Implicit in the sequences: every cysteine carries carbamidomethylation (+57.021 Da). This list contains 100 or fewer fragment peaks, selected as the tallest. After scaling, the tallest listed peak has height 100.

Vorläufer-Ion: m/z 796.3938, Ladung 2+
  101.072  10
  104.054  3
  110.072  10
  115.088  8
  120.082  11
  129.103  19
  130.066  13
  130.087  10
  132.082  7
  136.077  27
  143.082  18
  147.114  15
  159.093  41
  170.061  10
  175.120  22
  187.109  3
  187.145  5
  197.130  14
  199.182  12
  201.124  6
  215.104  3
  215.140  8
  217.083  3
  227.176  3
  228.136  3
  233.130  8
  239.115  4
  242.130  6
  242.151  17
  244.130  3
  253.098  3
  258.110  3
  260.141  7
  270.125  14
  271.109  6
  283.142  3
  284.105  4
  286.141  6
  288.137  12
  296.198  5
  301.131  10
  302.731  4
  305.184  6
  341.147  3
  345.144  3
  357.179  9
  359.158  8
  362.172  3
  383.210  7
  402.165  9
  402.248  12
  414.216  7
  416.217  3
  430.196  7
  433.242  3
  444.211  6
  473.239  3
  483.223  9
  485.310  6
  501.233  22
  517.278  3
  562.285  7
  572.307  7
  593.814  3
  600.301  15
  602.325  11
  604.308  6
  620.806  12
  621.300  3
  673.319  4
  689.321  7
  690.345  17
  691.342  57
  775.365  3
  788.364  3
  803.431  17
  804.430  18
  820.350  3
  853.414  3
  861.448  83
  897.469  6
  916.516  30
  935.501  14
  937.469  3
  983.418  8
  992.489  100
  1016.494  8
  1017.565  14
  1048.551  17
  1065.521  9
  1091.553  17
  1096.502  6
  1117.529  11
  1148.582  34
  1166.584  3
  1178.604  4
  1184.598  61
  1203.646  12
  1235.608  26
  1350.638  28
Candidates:
  AAVDSGVMGISSDQVR: near certain
Modifications: none | Molecular formula: C64H110N20O25S | Intensity explained: 49% | Source protein: Protein LEG1 homolog (LEG1, Q6P5S2) | Location: 142-157 | Species: Homo sapiens | Measured neutral mass: 1590.773 Da | Residues whose order the peaks leave open: Q14-V15
Peak identities:
mz,ion
175.120,y1
402.248,y3
517.278,y4
604.308,y5
691.342,y6
804.430,y7
861.448,y8
992.489,y9
1091.553,y10
1148.582,y11
1235.608,y12
1350.638,y13
143.082,b2
242.151,b3
357.179,b4
444.211,b5
501.233,b6
600.301,b7
788.364,b9
483.223,b6-H2O
115.088,a2
416.217,a5
473.239,a6
572.307,a7
187.109,internal VD-CO
201.124,internal IS
215.104,internal VD
228.136,internal QV
244.130,internal SGV
286.141,internal AVD
288.137,internal GVM
359.158,internal VDSG
430.196,internal SDQV
101.072,immonium Q
104.054,immonium M

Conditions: Organism: Homo sapiens. Note that fragmentation was by HCD.